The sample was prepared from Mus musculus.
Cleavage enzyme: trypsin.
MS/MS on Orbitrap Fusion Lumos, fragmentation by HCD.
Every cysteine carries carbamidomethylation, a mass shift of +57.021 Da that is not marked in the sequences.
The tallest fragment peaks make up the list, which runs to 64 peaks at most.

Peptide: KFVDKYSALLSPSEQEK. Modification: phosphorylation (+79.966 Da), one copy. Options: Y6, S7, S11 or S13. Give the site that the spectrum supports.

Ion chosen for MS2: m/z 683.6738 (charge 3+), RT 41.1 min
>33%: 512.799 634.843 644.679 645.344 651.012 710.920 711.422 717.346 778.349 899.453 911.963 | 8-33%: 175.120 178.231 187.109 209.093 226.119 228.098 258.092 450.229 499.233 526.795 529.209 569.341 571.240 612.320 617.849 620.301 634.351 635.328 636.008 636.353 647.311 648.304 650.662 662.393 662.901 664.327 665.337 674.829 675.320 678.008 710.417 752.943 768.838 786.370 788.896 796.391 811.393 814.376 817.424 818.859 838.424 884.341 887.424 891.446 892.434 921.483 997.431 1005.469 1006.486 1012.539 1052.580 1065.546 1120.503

The ion evidence from y5 at 620.301 and y6 at 717.346 matches a modified S11 and not a modification on S13. S11, not S7, is consistent with y7 at 884.341, y8 at 997.431 and b9 at 1052.580. S11 fits y7 at 884.341, y8 at 997.431 and b9 at 1052.580; the alternative, Y6, fails to. So it is S11: KFVDKYSALLS[+79.9663]PSEQEK.

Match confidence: very high
Peak labels:
450.229: y8-H3PO4²⁺
526.795: b9²⁺
571.240: internal PSEQE
617.849: b11-H3PO4²⁺
620.301: y5
651.012: precursor-H3PO4³⁺
678.008: precursor-NH3³⁺
717.346: y6
786.370: y7-H3PO4
788.896: y14-H3PO4²⁺
838.424: y15-H3PO4²⁺
884.341: y7
887.424: b15²⁺
899.453: y8-H3PO4
911.963: y16-H3PO4²⁺
921.483: b8-H2O
997.431: y8
1012.539: y9-H3PO4
1052.580: b9